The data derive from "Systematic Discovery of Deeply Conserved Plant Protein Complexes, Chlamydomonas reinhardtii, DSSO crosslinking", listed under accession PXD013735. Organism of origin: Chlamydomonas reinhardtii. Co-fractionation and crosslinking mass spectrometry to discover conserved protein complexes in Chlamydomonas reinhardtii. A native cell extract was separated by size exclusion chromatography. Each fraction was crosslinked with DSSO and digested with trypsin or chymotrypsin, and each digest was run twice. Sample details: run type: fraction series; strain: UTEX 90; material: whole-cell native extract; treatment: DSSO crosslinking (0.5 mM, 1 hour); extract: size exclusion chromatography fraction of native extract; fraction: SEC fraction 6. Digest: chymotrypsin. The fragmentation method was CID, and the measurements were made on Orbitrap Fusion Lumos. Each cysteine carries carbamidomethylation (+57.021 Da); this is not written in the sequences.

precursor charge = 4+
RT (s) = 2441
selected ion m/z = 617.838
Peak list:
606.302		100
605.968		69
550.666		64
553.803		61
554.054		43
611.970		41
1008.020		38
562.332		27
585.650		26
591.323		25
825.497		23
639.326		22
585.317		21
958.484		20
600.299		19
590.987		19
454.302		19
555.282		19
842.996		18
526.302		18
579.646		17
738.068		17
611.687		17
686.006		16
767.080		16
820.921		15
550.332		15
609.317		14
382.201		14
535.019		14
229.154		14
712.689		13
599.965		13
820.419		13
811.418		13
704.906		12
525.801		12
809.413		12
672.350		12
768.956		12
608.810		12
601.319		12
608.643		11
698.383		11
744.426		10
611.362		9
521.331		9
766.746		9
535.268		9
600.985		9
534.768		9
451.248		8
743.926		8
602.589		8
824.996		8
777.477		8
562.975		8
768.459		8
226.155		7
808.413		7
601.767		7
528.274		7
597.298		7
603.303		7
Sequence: AVAKQAEGKAPRFYPADDVPKPL (confidence 45%)
Ions assigned: 229.154 is y2+; 454.302 is y4+; 526.302 is b11++; 590.987 is y16+++; 591.323 is y16+++ M+1; 600.985 is b17+++; 601.319 is b17+++ M+1; 639.326 is b18+++; 672.350 is b19+++; 698.383 is b7+; 766.746 is y21+++; 767.080 is y21+++ M+1; 958.484 is b18++; 1008.020 is b19++